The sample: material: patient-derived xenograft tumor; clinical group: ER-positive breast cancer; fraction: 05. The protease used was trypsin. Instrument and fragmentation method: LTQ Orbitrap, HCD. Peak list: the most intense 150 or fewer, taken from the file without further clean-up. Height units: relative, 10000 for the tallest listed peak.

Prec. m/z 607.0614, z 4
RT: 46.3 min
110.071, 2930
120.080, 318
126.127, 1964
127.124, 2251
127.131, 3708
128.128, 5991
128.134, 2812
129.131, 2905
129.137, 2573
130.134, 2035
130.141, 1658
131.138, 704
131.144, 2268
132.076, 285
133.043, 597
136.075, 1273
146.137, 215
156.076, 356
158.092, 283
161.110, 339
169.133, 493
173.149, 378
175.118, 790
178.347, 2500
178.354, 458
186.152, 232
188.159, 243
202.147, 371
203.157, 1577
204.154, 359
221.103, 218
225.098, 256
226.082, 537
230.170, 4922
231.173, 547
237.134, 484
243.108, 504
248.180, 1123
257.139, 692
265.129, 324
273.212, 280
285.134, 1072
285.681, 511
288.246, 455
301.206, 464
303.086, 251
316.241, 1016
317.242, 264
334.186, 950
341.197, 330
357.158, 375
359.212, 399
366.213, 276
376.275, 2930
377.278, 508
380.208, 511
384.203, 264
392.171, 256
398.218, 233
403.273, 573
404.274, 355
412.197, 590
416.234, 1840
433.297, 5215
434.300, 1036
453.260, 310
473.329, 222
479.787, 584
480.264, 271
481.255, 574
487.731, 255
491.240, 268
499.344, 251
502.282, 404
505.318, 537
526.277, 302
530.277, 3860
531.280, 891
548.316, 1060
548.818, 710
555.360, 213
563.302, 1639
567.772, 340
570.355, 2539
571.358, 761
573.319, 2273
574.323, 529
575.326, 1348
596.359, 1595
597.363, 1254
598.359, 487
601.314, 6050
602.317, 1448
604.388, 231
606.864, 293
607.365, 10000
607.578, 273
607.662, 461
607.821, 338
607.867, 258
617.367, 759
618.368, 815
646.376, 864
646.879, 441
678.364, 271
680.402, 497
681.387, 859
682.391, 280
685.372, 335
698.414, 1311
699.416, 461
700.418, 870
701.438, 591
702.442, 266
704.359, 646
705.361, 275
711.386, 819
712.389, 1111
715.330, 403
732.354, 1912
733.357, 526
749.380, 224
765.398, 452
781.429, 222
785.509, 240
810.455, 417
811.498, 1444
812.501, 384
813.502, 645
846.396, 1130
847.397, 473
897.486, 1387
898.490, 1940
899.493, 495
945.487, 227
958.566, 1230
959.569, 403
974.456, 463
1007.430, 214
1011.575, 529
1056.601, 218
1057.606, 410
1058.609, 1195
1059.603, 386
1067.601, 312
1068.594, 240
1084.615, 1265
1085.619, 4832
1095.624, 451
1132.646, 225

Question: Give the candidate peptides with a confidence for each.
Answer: (+229.16)-ADNAMNQC(+57.02)PVHFIQHGK(+229.16)
Confidence: secure

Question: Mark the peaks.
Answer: 110.071 immonium H | 120.080 immonium F | 126.127 reporter | 127.124 reporter | 127.131 reporter | 128.128 reporter | 128.134 reporter | 129.131 reporter | 129.137 reporter | 130.134 reporter | 130.141 reporter | 131.138 reporter | 131.144 reporter | 133.043 immonium C(cam) | 230.170 tag ion | 231.173 tag ion+i | 237.134 int. VH | 243.108 int. NQ | 257.139 int. HF-CO | 273.212 a1 | 285.134 int. HF | 285.681 y3^2 | 301.206 b1 | 334.186 int. PVH | 341.197 y4-NH3^2 | 357.158 int. C(+57.02)PV | 376.275 y1 | 377.278 y1+i | 384.203 int. VHF | 398.218 int. HFI | 416.234 b2 | 433.297 y2 | 434.300 y2+i | 479.787 y6^2 | 481.255 int. PVHF | 502.282 a3 | 526.277 int. HFIQ | 530.277 b3 | 531.280 b3+i | 548.316 y7^2 | 548.818 y7^2+i | 570.355 y3 | 571.358 y3+i | 573.319 a4 | 574.323 a4+i | 601.314 b4 | 602.317 b4+i | 646.376 y9^2 | 646.879 y9^2+i | 680.402 y4-H2O | 681.387 y4-NH3 | 682.391 y4-NH3+i | 698.414 y4 | 699.416 y4+i | 704.359 a5 | 705.361 a5+i | 715.330 b5-NH3 | 732.354 b5 | 733.357 b5+i | 811.498 y5 | 812.501 y5+i | 846.396 b6 | 847.397 b6+i | 958.566 y6 | 959.569 y6+i | 974.456 b7 | 1095.624 y7

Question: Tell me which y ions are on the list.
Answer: y1, y2, y3, y4, y5, y6, y7 and y9.